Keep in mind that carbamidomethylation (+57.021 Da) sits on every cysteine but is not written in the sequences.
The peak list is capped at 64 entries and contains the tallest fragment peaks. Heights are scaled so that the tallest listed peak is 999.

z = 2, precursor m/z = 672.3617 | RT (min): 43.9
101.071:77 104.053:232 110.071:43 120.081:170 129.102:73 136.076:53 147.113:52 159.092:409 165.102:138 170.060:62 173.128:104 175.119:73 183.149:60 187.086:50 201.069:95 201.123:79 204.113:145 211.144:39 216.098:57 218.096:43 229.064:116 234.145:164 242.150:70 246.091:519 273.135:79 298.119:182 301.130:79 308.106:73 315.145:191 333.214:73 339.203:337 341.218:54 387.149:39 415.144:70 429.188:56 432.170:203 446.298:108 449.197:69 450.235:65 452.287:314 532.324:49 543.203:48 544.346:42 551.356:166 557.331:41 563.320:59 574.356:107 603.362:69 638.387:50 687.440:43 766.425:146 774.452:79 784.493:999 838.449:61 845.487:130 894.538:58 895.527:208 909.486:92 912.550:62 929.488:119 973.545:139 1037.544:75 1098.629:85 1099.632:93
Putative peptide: MNWQPIQLVSK
Confidence: 99%
Alternative assignments: none
Formula: C61H98N16O16S | Theoretical neutral mass: 1342.7067 Da | Error: +1.6 ppm | Matched intensity: 68% | Backbone bonds with an ion: 9 of 10 | Neutral mass: 1342.709 Da
Peak labels:
  101.071 immonium Q
  104.053 immonium M
  129.102 y1-H2O
  147.113 y1
  159.092 immonium W
  183.149 internal PI-CO
  211.144 internal PI
  218.096 a2
  229.064 b2-NH3
  234.145 y2
  242.150 internal IQ
  246.091 b2
  273.135 internal NW-CO
  301.130 internal NW
  315.145 internal WQ
  333.214 y3
  339.203 internal QPI
  341.218 internal QLV
  415.144 b3-NH3
  429.188 internal NWQ
  432.170 b3
  446.298 y4
  452.287 internal PIQL
  543.203 b4-NH3
  551.356 internal PIQLV
  557.331 y5-NH3
  574.356 y5
  638.387 internal PIQLVS
  687.440 y6
  784.493 y7
  894.538 y8-H2O
  895.527 y8-NH3
  912.550 y8
  1098.629 y9
  1099.632 y9 iso1

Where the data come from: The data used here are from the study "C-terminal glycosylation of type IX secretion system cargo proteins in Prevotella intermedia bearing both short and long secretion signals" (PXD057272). The sample derives from Prevotella intermedia ATCC 25611 = DSM 20706. The sample: strain: ATCC 25611; medium: brain-heart infusion and tryptic soy broth with hemin, vitamin K and cysteine; time: 24 h growth. Digestion of the proteins employed trypsin. Measurements were performed with Orbitrap Fusion Lumos as the instrument.